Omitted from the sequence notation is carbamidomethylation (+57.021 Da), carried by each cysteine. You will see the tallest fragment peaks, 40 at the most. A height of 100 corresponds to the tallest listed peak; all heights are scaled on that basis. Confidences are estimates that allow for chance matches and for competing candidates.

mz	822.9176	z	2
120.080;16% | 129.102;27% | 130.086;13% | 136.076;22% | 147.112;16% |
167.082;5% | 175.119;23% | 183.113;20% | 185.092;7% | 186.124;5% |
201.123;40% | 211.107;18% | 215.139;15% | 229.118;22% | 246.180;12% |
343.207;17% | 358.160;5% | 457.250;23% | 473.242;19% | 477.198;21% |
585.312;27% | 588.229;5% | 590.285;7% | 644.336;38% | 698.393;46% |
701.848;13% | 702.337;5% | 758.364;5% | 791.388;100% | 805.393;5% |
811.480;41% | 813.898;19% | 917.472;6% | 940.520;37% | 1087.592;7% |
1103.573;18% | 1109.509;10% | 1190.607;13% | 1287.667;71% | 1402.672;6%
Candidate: EVEPSYEILQNPAR [99%]
Molecular formula: C72H113N19O25
Calculated mass: 1643.8155 Da
Explained intensity: 61%
Bond coverage: 11 of 13
Source protein: 26S proteasome non-ATPase regulatory subunit 1 (100114985, A0A7M7LUF2)
Species: Nasonia vitripennis
Observed mass: 1643.821 Da
Fragment annotation:
136.08  Imm-Y
167.08  internal-PS-H2O
175.12  y1+
185.09  internal-PS
201.12  a2+
211.11  b2-H2O+
229.12  b2+
343.21  y3+
358.16  b3+
457.25  y4+
477.20  internal-EPSY
585.31  y5+
590.29  internal-PSYEI
644.34  y11++
698.39  y6+
811.48  y7+
940.52  y8+
1103.57  y9+
1190.61  y10+
1287.67  y11+

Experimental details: Organism: Nasonia vitripennis. The protease used was trypsin. What were the spectra measured on? Q Exactive HF.